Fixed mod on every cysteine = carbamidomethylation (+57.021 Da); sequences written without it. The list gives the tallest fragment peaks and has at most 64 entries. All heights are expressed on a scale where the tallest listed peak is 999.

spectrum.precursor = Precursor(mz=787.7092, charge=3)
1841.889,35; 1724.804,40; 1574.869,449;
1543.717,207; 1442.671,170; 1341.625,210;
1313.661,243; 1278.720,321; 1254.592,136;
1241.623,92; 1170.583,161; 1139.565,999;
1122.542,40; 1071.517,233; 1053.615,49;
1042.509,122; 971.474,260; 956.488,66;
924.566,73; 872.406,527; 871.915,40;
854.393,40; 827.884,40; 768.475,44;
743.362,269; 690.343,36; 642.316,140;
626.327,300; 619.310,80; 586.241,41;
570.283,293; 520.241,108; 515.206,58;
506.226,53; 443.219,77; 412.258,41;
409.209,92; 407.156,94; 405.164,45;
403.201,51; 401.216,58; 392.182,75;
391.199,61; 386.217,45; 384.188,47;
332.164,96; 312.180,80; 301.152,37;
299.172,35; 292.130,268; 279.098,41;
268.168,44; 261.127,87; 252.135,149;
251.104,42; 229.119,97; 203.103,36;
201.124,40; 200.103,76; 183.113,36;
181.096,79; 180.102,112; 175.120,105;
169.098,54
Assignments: 175.120 = y1 +R | 312.180 = y2 +H | 443.219 = y3 +M | 642.316 = y5 +AQ | 743.362 = y6 +T | 872.406 = y7 +E | 971.474 = y8 +V | 1042.509 = y9 +A | 1139.565 = y10 +P | 570.283 = y10(2+) | 1254.592 = y11 +D | 1341.625 = y12 +S | 1442.671 = y13 +T | 1543.717 = y14 +T | 871.915 = y16(2+) +AQ | 1841.889 = y17 +V | 229.119 = b2 +LD | 392.182 = b3 +Y | 520.241 = b4 +Q | 619.310 = b5 +V | 690.343 = b6 +A | 854.393 = y7-H2O | 1122.542 = y10-NH3 | 827.884 = y15-NH3(2+) | 1724.804 = y16-H2O | 201.124 = a2 | 169.098 = int PA | 200.103 = int AQ | 203.103 = int TT | 251.104 = int DY-CO | 268.168 = int PAV | 279.098 = int DY | 292.130 = int YQ | 299.172 = int QVA | 301.152 = int AQT | 391.199 = int YQV | 405.164 = int TTSD | 407.156 = int DYQ | 506.226 = int DYQV
Ranking:
1) LDYQVAQTTSDPAVETAQMHR - 0.99
Modifications: none
Molecular formula: C99H157N29O36S
Calculated monoisotopic mass: 2360.1067 Da
From protein: NB-ARC domain protein (SRIMR7_12925, A0ABY3YYC4)
Location: 480-500
Protein's organism: Streptomyces rimosus
Order not fixed by the main ion series: L1-D2, A17-Q18

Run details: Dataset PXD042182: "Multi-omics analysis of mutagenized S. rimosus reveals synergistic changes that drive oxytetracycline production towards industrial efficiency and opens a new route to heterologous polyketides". The sample is from Streptomyces rimosus subsp. rimosus. Recorded for this sample: material: cells. The protease used was trypsin. Spectra from Q Exactive HF. The software merged each recognised isotope cluster into one peak at charge 1.